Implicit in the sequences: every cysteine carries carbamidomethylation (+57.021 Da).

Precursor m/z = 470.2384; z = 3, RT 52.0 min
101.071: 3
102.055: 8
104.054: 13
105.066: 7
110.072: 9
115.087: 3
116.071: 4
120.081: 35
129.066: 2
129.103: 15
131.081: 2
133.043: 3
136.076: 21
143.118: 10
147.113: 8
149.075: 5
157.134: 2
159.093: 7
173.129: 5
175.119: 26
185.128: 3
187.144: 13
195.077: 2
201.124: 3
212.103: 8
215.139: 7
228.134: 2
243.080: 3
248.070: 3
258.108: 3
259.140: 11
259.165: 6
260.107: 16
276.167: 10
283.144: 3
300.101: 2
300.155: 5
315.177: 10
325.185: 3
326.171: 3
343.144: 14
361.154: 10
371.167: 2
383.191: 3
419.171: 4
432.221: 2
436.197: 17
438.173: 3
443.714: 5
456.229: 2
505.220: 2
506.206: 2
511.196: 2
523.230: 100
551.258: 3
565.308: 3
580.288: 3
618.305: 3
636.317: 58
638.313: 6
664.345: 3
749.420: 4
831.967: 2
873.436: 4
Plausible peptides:
1) MQTIEGIISCTR - 99%
Modifications: only the fixed ones
Theoretical neutral mass: 1407.6850 Da
Protein match: Peptidase M16C associated domain-containing protein (HMPREF9195_02076, A0AA87TE74)
Location: 957-968
Assignments:
mz,ion
101.071,immonium Q
102.055,immonium E
104.054,immonium M
133.043,immonium C(cam)
173.129,int IS-CO
175.119,y1
187.144,int TI-CO
201.124,int IS
215.139,int TI
243.080,b2-NH3
248.070,int SC
259.140,y2-NH3
260.107,b2
276.167,y2
300.155,int IEG
343.144,b3-H2O
361.154,b3
419.171,y3-NH3
436.197,y3
456.229,b4-H2O
505.220,y4-H2O
506.206,y4-NH3
523.230,y4
618.305,y5-H2O
636.317,y5

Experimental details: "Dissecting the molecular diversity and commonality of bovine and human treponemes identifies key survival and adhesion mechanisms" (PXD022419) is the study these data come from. Sample conditions: material: cell pellet. Enzyme used for proteolysis: trypsin. MS used: Q Exactive.